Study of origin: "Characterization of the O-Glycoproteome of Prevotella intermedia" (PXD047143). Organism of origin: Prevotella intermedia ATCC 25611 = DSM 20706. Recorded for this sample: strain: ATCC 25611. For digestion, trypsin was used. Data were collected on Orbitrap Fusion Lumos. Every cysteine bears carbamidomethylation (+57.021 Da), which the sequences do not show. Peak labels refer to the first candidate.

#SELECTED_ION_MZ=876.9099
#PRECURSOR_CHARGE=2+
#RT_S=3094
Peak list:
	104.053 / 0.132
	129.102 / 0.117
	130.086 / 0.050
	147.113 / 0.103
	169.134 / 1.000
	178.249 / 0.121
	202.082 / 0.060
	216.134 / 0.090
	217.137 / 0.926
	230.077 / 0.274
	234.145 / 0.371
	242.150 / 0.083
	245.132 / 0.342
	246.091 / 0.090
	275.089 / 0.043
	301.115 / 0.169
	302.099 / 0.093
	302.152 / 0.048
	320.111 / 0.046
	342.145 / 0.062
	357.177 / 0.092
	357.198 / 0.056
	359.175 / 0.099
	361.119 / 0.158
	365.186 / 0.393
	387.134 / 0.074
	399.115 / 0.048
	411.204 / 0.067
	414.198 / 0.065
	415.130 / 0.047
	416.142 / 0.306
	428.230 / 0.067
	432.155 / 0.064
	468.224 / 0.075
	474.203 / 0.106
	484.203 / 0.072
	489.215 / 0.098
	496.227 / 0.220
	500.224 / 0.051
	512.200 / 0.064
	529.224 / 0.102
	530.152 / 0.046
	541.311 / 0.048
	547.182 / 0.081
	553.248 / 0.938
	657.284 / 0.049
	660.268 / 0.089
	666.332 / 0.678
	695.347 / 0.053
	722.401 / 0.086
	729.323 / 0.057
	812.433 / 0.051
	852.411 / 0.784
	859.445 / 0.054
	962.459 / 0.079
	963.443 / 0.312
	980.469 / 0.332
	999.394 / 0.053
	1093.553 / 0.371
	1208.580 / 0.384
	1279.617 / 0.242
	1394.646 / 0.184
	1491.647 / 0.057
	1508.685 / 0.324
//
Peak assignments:
553.248 → y5
217.137 → a2
852.411 → y7
666.332 → y6
365.186 → y3
1208.580 → y10
1093.553 → y9
234.145 → y2
245.132 → b2
980.469 → y8
1508.685 → y13
963.443 → y8-NH3
416.142 → NDAD internal
230.077 → ND internal
1279.617 → y11
496.227 → y4
1394.646 → y12
301.115 → NDA internal
361.119 → MND internal
104.053 → imm. M
129.102 → y1-H2O
474.203 → b4
147.113 → y1
359.175 → b3
302.099 → DAD internal
357.177 → DLQ internal
216.134 → y2-H2O
246.091 → MN internal
660.268 → b6
242.150 → LQ internal
962.459 → y8-H2O
428.230 → LQW internal
432.155 → MNDA internal
342.145 → b3-NH3
202.082 → ND-CO internal
130.086 → y1-NH3
541.311 → LQWL internal
302.152 → LGM internal
320.111 → GMM internal
Peptide candidates:
  LMNDADLQWLGMMSK | 99%
Error: +0.4 ppm
Intensity explained: 78%
Bonds covered: 13 of 14
Protein match: Uncharacterized protein (CUB97_08005, A0A2D3M5J7)
Residues: 99-113
Observed mass: 1751.805 Da
Order taken from the database: L1-M2